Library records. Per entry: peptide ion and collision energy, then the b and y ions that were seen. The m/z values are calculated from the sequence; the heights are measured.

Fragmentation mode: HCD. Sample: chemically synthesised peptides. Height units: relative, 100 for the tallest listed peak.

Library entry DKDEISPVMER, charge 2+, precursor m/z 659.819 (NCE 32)
175.119 | 18% y1
244.129 | 21% b2
304.162 | 3% y2
359.156 | 24% b3
435.202 | 6% y3
488.199 | 17% b4
534.270 | 2% y4
538.258 | 1% y9^2
601.283 | 8% b5
602.306 | 14% y10^2
631.323 | 49% y5
688.315 | 5% b6
718.355 | 100% y6
831.439 | 44% y7
884.436 | 1% b8
960.482 | 35% y8
1075.509 | 68% y9
1144.519 | 1% b10

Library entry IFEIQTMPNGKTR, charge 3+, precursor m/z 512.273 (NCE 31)
175.119 | 7% y1
261.160 | 32% b2
276.167 | 4% y2
288.167 | 1% y5^2
336.693 | 29% y6^2
390.202 | 18% b3
402.213 | 6% y7^2
404.262 | 1% y3
452.737 | 8% y8^2
461.283 | 5% y4
503.286 | 3% b4
516.766 | 20% y9^2
573.308 | 24% y10^2
575.326 | 6% y5
631.345 | 2% b5
637.830 | 27% y11^2
672.379 | 100% y6
711.364 | 25% y12^2
803.419 | 20% y7
863.433 | 1% b7
904.467 | 31% y8
1032.526 | 12% y9
1145.609 | 2% y10

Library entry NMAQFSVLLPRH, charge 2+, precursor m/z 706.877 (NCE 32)
156.077 | 10% y1
246.091 | 92% b2
312.178 | 3% y2
317.128 | 59% b3
409.231 | 91% y3
445.186 | 17% b4
484.787 | 2% y8^2
522.315 | 49% y4
592.255 | 10% b5
635.399 | 63% y5
734.467 | 30% y6
778.355 | 2% b7
821.499 | 88% y7
968.568 | 100% y8
1096.626 | 59% y9
1167.663 | 55% y10

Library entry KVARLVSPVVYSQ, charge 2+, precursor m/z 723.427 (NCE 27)
147.076 | 64% y1
228.171 | 1% b2
234.108 | 100% y2
299.208 | 1% b3
377.750 | 1% b7^2
397.172 | 58% y3
426.277 | 4% b8^2
455.309 | 2% b4
475.811 | 34% b9^2
496.240 | 12% y4
525.345 | 87% b10^2
568.393 | 3% b5
606.877 | 64% b11^2
650.393 | 43% b12^2
667.461 | 23% b6
692.361 | 13% y6
754.493 | 18% b7
779.393 | 8% y7
851.546 | 1% b8
878.462 | 1% y8
950.615 | 37% b9
1049.683 | 84% b10
1147.647 | 1% y10
1212.746 | 39% b11
1218.684 | 4% y11
1299.778 | 11% b12
1317.753 | 3% y12

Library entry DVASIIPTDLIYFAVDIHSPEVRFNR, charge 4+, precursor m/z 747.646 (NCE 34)
175.119 | 11% y1
215.103 | 9% b2
286.140 | 12% b3
346.204 | 5% y5^2
373.172 | 5% b4
436.230 | 3% y3
459.251 | 5% y7^2
486.256 | 12% b5
502.767 | 6% y8^2
571.297 | 6% y9^2
599.340 | 6% b6
617.316 | 5% y15^3
627.839 | 42% y10^2
685.352 | 19% y11^2
691.400 | 4% y5
734.886 | 27% y12^2
770.405 | 40% y13^2
797.081 | 40% y20^3
834.776 | 3% y21^3
843.939 | 53% y14^2
900.474 | 5% b24^3
917.495 | 10% y7
925.471 | 100% y15^2
982.013 | 45% y16^2
1038.555 | 11% y17^2
1096.068 | 18% y18^2
1146.592 | 19% y19^2
1195.119 | 28% y20^2

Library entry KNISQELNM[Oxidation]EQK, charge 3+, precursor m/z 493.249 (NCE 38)
147.113 | 38% y1
243.145 | 20% b2
275.171 | 31% y2
356.229 | 61% b3
404.214 | 21% y3
443.261 | 89% b4
551.249 | 36% y4
571.320 | 45% b5
602.287 | 19% b10^2
665.292 | 100% y5
700.362 | 72% b6
778.376 | 21% y6

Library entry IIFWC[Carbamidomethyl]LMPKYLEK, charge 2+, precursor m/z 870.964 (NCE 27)
147.113 | 8% y1
227.175 | 33% b2
276.155 | 10% y2
374.244 | 32% b3
552.303 | 11% y4
684.346 | 10% y10^2
757.880 | 100% y11^2
777.451 | 53% y6
833.438 | 10% b6
908.491 | 16% y7
1181.606 | 42% y9
1367.685 | 29% y10

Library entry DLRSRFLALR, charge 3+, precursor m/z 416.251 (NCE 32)
175.119 | 90% y1
180.124 | 2% y3^2
229.118 | 9% b2
288.203 | 25% y2
314.680 | 34% b5^2
359.240 | 100% y3
385.219 | 11% b3
388.250 | 9% y6^2
431.767 | 76% y7^2
444.756 | 13% b7^2
472.251 | 5% b4
472.324 | 49% y4
480.275 | 50% b8^2
509.817 | 4% y8^2
536.817 | 21% b9^2
619.393 | 37% y5